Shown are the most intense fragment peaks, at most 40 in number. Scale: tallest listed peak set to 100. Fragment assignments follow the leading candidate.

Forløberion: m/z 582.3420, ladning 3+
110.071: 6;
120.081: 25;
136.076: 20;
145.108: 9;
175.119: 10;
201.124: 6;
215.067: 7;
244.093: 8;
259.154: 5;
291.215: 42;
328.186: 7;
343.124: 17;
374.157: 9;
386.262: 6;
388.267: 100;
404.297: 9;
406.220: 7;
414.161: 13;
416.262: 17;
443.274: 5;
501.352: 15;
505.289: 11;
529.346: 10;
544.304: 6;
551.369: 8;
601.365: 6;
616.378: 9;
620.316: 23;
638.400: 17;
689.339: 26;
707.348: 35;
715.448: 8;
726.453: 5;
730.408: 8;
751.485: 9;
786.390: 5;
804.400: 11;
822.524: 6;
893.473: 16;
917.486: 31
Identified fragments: y(2) at 388.267 | y(1) at 291.215 | b(5) at 707.348 | b(7) at 917.486 | b(5)-H2O at 689.339 | imm F at 120.081 | b(4) at 620.316 | y(3) at 501.352 | b(3) at 505.289 | b(6) at 804.400 | y(4) at 616.378 | whole tag at 145.108 | y(5) at 715.448 | int. IVD at 328.186 | b(2) at 406.220 | b(1) at 259.154 | b(6)-H2O at 786.390
Candidates, best first:
#1 [+144.1021]-NFVDSPIIVDIPK[+144.1021] [very high]
Modified residues: an iTRAQ 4-plex tag on the N-terminus and an iTRAQ 4-plex tag on K13 | Molecular formula: C76[13C]6H133N17[15N]2O22 | Calculated mass: 1744.0015 Da | Backbone bonds with an ion: 12 of 12 | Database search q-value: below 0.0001 | From protein: Lysosomal acid glucosylceramidase (Gba1, P17439) | Position in protein: 414-426 | Residues whose order the peaks leave open: none

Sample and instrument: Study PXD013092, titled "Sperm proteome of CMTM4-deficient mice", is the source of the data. The sample was taken from Mus musculus. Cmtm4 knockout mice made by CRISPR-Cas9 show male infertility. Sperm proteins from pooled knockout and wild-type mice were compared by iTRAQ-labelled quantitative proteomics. Sample conditions: material: sperm; itraq mix: Cmtm4 knockout and wild type. Protein cleavage by trypsin. Instrument | Q Exactive.